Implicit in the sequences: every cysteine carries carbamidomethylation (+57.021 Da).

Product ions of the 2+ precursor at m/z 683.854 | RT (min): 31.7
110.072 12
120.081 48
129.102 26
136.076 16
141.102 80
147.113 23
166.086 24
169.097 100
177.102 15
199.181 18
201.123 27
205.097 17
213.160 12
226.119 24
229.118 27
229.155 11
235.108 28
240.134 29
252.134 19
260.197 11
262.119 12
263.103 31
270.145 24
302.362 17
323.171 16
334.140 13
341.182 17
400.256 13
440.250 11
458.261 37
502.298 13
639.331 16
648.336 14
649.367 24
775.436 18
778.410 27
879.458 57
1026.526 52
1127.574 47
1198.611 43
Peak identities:
- y_1 +K, 147.113
- y_2 +L, 260.197
- y_4 +NQ, 502.298
- y_5 +F, 649.367
- y_6 +E, 778.410
- y_7 +T, 879.458
- y_8 +F, 1026.526
- y_9 +T, 1127.574
- y_10 +A, 1198.611
- y_11++ +P, 648.336
- b_2 +AP, 169.097
- b_3 +A, 240.134
- b_4 +T, 341.182
- y_1-H2O, 129.102
- y_11-H2O++, 639.331
- b_4-H2O, 323.171
- a_2, 141.102
- internal PAT-H2O, 252.134
- internal FN, 262.119
- internal PAT, 270.145
- imm. F, 120.081
Sequences that fit:
* APATFTEFNQLK	99%
Calculated mass: 1365.6929 Da; Protein match: DNA starvation/stationary phase protection protein (C3928_04165, A0A2S6F3C7); Species: Legionella pneumophila; Observed mass: 1365.693 Da

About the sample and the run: The sample derives from Legionella pneumophila. Digestion of the proteins employed trypsin. Recorded with HCD fragmentation (instrument: Q Exactive).